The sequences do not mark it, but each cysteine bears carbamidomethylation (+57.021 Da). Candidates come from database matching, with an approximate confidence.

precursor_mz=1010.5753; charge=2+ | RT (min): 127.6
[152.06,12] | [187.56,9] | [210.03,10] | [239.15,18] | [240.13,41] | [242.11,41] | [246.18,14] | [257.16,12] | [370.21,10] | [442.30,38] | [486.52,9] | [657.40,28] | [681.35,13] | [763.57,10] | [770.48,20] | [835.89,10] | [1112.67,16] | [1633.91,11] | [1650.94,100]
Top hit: [Acetyl]-AQKPVDNITQIIGGTPVVK (confidence 90%)
Modifications: acetylation on the N-terminus
Precursor error: -0.2 ppm
Matched intensity: 72%
Bond coverage: 8 of 18
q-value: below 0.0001
Source protein: Cysteine synthase (cysK, P63870)
Neutral mass: 2019.136 Da
Annotated peaks: 242.11 b2; 246.18 y2; 257.16 int(QK); 370.21 b3; 442.30 y4; 657.40 y7; 681.35 b6; 770.48 y8; 1112.67 y11; 1633.91 y16-NH3; 1650.94 y16

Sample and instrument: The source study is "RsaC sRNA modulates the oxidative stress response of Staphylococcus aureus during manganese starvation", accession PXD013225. Sample from Staphylococcus aureus. Experimental condition: material: cytoplasmic proteins; method: label-free nanoLC-MS/MS. The proteins were cleaved with trypsin.